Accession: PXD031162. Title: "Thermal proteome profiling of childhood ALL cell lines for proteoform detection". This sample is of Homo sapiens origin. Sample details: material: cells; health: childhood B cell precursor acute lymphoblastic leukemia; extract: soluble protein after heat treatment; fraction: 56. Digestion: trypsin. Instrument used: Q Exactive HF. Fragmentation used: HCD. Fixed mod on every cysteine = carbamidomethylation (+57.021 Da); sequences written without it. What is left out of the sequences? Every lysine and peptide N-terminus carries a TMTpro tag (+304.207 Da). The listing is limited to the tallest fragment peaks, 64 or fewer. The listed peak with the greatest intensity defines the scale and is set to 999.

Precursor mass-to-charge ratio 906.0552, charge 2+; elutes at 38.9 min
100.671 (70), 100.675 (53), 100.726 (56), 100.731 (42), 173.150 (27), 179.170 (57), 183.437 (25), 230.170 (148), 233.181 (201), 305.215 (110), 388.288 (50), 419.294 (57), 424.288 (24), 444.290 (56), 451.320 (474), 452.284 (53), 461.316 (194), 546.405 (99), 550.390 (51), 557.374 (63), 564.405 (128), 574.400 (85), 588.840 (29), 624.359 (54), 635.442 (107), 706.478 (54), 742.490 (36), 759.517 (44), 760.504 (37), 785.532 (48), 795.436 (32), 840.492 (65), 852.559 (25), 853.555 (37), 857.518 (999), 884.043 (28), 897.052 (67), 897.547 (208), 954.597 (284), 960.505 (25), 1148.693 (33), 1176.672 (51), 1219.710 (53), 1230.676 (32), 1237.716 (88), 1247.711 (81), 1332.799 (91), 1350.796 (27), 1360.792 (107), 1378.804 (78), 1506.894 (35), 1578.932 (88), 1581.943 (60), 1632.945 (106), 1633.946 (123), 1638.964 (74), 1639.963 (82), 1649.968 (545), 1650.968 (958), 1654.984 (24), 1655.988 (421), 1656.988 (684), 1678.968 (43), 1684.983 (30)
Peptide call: RIPADTFAALK (confident)
Modifications: only the fixed ones; Formula: C71[13C]14H141N17[15N]4O21; Monoisotopic mass: 1810.0962 Da; Share of listed intensity explained: 44%; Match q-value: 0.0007; Source protein: Ras GTPase-activating-like protein IQGAP1 (IQGAP1, P46940); Organism: Homo sapiens; Order not shown by the fragments: P3-A4
Explained peaks: 451.32 (y1), 564.41 (y2), 635.44 (y3), 706.48 (y4), 853.56 (y5), 954.60 (y6), 1237.72 (y9), 1350.80 (y10), 461.32 (b1), 574.40 (b2), 742.49 (b4), 857.52 (b5), 1176.67 (b8), 588.84 (b8++), 1247.71 (b9), 624.36 (b9++), 1360.79 (b10), 1219.71 (y9-H2O), 1332.80 (y10-H2O), 557.37 (b2-NH3), 840.49 (b5-NH3), 1230.68 (b9-NH3), 546.41 (a2), 897.05 (parent-H2O++), 897.55 (parent-NH3++), 305.22 (whole tag)